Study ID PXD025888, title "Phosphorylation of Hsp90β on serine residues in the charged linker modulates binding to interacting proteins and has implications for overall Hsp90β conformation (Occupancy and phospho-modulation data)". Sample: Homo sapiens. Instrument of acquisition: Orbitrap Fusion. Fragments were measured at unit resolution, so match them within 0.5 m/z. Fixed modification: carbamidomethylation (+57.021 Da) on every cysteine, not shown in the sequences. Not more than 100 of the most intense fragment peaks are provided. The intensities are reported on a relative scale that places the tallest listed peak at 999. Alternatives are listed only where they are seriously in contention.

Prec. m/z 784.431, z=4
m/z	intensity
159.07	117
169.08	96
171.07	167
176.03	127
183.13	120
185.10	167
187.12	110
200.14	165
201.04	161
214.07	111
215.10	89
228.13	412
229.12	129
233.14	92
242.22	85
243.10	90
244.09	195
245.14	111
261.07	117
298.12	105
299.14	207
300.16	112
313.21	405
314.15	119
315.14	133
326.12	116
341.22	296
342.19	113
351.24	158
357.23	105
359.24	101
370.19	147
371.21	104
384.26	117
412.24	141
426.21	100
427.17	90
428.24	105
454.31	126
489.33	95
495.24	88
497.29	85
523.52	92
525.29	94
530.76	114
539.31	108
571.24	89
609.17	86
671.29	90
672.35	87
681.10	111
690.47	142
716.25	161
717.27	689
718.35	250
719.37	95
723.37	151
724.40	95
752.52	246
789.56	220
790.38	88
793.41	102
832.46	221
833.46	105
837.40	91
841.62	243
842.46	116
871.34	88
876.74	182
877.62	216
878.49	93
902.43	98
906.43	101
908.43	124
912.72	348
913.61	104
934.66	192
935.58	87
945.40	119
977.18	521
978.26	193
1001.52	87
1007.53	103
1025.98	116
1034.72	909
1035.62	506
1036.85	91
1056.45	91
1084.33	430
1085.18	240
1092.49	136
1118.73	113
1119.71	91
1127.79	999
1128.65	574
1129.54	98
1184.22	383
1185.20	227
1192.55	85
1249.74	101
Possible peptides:
#1 IGGILANELSVDEAALHAAVIAINEAIDR(+10)R(+10) [0.99]
Elemental formula: C123[13C]12H228N32[15N]8O44
Matched intensity: 33%
Bonds covered: 14 of 29
Protein match: Ras GTPase-activating-like protein IQGAP1 (IQGAP1, P46940)
Protein's organism: Homo sapiens
Measured neutral mass: 3133.695 Da
Residues whose order the peaks leave open: I1-G2, N7-E8, L16-D28
Identified fragments:
b2+ 171.07
y1+ 185.10
a3+ 200.14
b3+ 228.13
a4+ 313.21
b4+ 341.22
y2+ 351.24
b5+ 454.31
b6+ 525.29
y15++ 841.62
y17++ 912.72
y18++ 977.18
y19++ 1034.72
y20++ 1084.33
y21++ 1127.79
y22++ 1184.22